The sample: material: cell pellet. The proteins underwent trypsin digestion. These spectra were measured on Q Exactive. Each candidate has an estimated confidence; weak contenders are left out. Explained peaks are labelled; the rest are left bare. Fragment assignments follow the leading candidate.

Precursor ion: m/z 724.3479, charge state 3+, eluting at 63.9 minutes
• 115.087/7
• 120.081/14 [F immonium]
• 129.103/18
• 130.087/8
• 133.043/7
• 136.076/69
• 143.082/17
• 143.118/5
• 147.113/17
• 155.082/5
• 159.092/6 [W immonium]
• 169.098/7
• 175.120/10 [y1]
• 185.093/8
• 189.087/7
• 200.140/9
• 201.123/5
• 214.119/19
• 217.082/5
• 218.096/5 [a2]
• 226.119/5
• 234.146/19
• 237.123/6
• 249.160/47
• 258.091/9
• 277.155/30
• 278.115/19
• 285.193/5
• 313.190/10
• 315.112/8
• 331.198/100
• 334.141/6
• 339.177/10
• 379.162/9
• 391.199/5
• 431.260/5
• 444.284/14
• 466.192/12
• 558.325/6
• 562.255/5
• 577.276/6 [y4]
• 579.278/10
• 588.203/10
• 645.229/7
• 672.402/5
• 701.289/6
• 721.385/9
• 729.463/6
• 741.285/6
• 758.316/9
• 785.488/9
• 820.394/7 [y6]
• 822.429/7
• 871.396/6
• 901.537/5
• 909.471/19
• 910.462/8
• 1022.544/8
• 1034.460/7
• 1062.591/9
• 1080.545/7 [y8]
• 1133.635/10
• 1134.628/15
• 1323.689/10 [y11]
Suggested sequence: NMADM[+15.9949]LGVGSVFIKDESWR (0.55) or NM[+15.9949]ADMLGVGSVFIKDESWR (0.35)
The doubt is over which residue is modified.
Likely interfering peptide: IYLGPC[+57.0215]SENILSTYNIPSK (3+, m/z 723.70): y1 147.113, y2 234.146, b2 277.155, y3 331.198, y4 444.284, y5 558.325, y8 909.471, b9 1034.460